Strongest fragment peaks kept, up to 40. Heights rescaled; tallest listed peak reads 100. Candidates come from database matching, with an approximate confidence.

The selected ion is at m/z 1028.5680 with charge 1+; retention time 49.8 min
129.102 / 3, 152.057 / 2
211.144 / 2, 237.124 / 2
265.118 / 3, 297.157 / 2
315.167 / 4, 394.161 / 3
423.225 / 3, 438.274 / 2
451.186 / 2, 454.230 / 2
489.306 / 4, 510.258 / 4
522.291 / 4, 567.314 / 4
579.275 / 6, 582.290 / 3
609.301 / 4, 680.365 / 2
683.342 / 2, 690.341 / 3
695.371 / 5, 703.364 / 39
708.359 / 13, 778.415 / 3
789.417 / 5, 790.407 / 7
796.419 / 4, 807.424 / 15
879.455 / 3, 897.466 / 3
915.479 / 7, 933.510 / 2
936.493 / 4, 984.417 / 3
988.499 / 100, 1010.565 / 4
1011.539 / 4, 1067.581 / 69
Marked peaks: [(211.144, "b2"), (438.274, "b4"), (567.314, "b5"), (695.371, "b6"), (778.415, "b7-18"), (796.419, "b7"), (879.455, "b8-18"), (897.466, "b8"), (915.479, "y8"), (1011.539, "p-17")]
Peptide candidates:
- IPLNEQTTL	probable, 90%
Formula: C45H77N11O16
Calculated monoisotopic mass: 1027.5550 Da
Share of listed intensity explained: 11%
Backbone bonds with an ion: 7 of 8
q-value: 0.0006
From protein: Putative Polycomb group protein ASXL2 (ASXL2, Q76L83)
Observed mass: 1027.561 Da

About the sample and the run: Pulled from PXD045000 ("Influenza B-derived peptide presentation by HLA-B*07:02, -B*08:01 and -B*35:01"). Organism(s): Homo sapiens. These peptides were analyzed without prior protease digestion. Instrument: Q Exactive.